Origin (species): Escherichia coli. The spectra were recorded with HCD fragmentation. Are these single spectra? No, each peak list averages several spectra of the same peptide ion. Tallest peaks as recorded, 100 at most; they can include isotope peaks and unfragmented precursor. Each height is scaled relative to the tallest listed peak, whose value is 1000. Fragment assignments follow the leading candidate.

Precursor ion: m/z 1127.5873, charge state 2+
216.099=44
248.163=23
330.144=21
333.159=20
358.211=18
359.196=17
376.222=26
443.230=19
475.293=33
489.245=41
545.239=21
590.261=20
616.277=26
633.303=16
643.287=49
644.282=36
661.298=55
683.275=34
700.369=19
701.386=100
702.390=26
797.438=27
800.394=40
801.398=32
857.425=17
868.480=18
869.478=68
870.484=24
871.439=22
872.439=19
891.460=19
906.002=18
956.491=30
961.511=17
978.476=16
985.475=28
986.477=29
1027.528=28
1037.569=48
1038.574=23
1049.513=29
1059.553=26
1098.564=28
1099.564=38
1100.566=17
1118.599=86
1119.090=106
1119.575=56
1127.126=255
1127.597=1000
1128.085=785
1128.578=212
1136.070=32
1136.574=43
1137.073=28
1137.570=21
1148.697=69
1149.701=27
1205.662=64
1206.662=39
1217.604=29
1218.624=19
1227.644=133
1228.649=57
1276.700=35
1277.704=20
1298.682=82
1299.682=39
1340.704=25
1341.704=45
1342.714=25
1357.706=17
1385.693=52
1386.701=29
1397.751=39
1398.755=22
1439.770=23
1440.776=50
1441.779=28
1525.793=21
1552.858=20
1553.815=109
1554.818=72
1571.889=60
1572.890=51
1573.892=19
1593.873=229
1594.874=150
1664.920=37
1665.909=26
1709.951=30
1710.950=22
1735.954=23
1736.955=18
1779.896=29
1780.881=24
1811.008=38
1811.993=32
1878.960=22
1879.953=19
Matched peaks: 489.245 [y4], 800.394 [y7 +PVD], 871.439 [y8 +A], 985.475 [y9 +N], 1098.564 [y10 +L], 1341.704 [y12 +N(deam)K], 1440.776 [y13 +V], 1553.815 [y14 +I], 1709.951 [y16 +GV], 1811.008 [y17 +T], 906.002 [y17++], 216.099 [b2 +NT], 797.438 [b8-NH3], 1118.599 [precursor-H2O++], 1127.597 [precursor++], 801.398 [y7 M+1], 872.439 [y8 M+1], 986.477 [y9 M+1], 1099.564 [y10 M+1], 1100.566 [y10 M+2], 1119.090 [precursor-H2O++ M+1], 1119.575 [precursor-H2O++ M+2], 1128.085 [precursor++ M+1], 1128.578 [precursor++ M+2], 1342.714 [y12 M+1], 1441.779 [y13 M+1], 1554.818 [y14 M+1], 1710.950 [y16 M+1], 1811.993 [y17 M+1]
Candidate: NTN(deam)ITGVIVN(deam)KLNAPVDEQGR (75%); NTN(deam)ITGVIVNKLN(deam)APVDEQGR (15%)
Protein's organism: Escherichia coli